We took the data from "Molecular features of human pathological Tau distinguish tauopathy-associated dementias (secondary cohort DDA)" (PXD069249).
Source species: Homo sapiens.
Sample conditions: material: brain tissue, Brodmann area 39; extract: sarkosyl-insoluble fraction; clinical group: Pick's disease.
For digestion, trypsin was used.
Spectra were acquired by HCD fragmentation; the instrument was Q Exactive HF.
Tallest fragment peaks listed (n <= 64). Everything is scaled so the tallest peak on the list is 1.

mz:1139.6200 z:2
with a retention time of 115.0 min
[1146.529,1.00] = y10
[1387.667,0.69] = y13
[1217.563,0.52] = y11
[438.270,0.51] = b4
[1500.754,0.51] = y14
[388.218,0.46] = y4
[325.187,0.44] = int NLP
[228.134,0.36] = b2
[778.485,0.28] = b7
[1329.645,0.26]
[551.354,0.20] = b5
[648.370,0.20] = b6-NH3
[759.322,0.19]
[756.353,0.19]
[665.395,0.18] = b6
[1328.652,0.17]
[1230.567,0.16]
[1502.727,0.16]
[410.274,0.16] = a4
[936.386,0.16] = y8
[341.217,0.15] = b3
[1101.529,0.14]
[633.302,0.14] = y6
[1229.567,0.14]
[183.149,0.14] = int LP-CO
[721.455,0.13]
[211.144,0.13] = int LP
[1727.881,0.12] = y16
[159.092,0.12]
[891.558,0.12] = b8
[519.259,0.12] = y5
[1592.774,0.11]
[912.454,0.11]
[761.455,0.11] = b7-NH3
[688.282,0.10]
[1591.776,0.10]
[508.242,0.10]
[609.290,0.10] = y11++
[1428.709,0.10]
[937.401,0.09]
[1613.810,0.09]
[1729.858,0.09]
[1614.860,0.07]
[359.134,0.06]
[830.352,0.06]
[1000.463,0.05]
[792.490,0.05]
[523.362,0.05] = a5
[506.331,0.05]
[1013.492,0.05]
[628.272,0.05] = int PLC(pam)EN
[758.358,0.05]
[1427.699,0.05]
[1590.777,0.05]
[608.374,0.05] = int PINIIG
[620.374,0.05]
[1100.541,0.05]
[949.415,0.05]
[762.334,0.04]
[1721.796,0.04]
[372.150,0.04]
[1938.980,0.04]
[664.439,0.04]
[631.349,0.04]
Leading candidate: LNLPINIIGLAPLC(pam)ENMPSGK (0.99)
Modifications: propionamide on C14
Calculated monoisotopic mass: 2277.2225 Da
Mass error: +1.3 ppm
Protein: Cytosol aminopeptidase (LAP3, P28838)
Location: 322-342
Neutral mass: 2277.225 Da